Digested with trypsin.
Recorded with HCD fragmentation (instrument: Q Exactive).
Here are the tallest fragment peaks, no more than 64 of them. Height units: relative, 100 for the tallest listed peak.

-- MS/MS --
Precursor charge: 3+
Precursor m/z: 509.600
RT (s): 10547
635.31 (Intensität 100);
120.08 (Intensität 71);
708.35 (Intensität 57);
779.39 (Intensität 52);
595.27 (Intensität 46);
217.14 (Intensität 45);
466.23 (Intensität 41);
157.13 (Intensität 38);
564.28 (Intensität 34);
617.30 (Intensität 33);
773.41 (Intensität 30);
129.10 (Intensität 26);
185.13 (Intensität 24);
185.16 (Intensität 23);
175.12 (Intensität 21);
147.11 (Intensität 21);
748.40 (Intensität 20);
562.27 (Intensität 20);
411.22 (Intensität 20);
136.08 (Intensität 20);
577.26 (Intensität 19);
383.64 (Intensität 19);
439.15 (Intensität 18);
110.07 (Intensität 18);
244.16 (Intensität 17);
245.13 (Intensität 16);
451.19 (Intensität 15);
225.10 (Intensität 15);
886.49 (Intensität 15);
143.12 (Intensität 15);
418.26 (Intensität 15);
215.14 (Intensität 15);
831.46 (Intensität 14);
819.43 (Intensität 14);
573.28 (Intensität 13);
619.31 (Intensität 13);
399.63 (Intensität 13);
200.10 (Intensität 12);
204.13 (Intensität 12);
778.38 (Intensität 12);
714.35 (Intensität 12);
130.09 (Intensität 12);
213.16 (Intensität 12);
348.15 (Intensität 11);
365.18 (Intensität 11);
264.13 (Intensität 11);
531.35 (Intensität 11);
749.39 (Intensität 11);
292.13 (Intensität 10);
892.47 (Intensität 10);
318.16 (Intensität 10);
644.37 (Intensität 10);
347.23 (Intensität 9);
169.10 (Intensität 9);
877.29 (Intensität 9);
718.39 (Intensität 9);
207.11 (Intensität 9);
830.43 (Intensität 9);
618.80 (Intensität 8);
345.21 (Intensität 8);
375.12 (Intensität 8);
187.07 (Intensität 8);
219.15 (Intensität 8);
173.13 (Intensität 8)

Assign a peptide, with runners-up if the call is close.
- HSPELAIALETW[Dioxidation]K (prob. 90%)

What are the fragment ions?
110.07 Imm-H, 129.10 y(1)-H2O, 130.09 y(1)-NH3, 147.11 y(1), 157.13 internal LA-CO, 185.13 internal LA, 225.10 b(2), 318.16 b(6)++, 348.15 y(2)-NH3, 365.18 y(2), 411.22 internal PELA, 451.19 b(4), 466.23 y(3), 564.28 b(5), 577.26 y(4)-H2O, 595.27 y(4), 617.30 b(6)-H2O, 635.31 b(6), 708.35 y(5), 748.40 b(7), 779.39 y(6), 819.43 b(8), 892.47 y(7)

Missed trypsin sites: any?
None were missed.

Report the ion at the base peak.
m/z 635.31 = b(6); the first 6 residues (HSPELA), charge 1+.

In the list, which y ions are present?
y1, y2, y3, y4, y5, y6 and y7.